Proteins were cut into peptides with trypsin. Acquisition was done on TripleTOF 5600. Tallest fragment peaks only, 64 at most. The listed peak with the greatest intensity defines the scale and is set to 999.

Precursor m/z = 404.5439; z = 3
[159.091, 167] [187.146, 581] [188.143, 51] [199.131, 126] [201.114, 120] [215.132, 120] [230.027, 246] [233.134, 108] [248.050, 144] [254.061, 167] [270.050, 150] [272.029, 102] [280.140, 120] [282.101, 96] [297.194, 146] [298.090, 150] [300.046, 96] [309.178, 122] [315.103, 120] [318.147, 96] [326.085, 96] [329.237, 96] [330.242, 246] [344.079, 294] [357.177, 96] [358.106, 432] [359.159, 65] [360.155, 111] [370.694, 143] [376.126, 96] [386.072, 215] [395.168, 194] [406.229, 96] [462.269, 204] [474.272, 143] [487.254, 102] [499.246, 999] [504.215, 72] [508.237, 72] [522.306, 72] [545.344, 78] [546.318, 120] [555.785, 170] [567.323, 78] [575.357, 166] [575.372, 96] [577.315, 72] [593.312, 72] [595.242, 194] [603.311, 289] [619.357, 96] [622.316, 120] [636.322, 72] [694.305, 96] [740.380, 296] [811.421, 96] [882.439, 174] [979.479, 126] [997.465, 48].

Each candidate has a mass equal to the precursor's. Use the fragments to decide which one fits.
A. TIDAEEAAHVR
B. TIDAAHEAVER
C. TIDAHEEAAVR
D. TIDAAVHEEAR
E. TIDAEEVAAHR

Answer: B, TIDAAHEAVER. Matched b and y ions stand at 5 for A, 9 for B, 5 for C, 7 for D and 5 for E.

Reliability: confident
Interpreted peaks: a2 = 187.146, y6^2 = 370.694, int DAAH = 395.168, y4 = 474.272, y9^2 = 499.246, y10^2 = 555.785, y5 = 603.311, y6 = 740.380, y7 = 811.421, y8 = 882.439, y9-H2O = 979.479, y9 = 997.465